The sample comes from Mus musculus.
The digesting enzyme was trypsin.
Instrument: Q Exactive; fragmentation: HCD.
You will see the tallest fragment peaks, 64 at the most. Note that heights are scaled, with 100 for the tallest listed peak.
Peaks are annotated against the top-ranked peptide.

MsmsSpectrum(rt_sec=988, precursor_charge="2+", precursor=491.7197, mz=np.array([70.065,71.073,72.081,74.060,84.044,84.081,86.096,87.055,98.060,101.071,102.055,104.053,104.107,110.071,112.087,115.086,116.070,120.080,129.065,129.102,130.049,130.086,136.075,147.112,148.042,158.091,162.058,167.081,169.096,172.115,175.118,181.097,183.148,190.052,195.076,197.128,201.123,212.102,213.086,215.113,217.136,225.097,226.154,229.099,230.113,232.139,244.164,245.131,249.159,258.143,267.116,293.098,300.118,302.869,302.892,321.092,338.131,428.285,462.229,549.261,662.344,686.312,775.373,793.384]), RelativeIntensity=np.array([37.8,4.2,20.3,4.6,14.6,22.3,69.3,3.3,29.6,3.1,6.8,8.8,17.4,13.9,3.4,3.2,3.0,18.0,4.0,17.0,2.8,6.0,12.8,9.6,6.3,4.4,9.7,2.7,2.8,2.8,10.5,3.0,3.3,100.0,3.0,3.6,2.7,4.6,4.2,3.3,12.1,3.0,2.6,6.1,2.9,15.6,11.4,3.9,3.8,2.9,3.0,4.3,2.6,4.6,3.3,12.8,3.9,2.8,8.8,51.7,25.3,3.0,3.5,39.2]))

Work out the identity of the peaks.
y(1)+ +R = 175.118; y(2)+ +G = 232.139; y(4)+ +TE = 462.229; y(5)+ +S = 549.261; y(6)+ +L = 662.344; y(7)+ +M = 793.384; b(1)+ +[Acetyl]-M[Oxidation] = 190.052; b(2)+ +M = 321.092; y(1)-NH3+ = 158.091; y(2)-NH3+ = 215.113; y(7)-H2O+ = 775.373; a(1)+ = 162.058; a(2)+ = 293.098; internal LS = 201.123; internal ML-CO = 217.136; internal ML = 245.131; imm(T) = 74.060; imm(E-H2O) = 84.044; imm(L/I) = 86.096; imm(E) = 102.055; imm(M) = 104.053; imm(R-NH3) = 112.087

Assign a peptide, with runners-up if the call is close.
{"[Acetyl]-M[Oxidation]MLSTEGR": "99%"}

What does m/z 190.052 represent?
At m/z 190.052 the ion is b(1)+, which denotes the first residue (M), charge 1+.

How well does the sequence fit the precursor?
That is an error of -1.1 ppm, since the calculated m/z is 491.7203.

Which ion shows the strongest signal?
m/z 190.052 represents b(1)+, namely the first residue (M), charge 1+.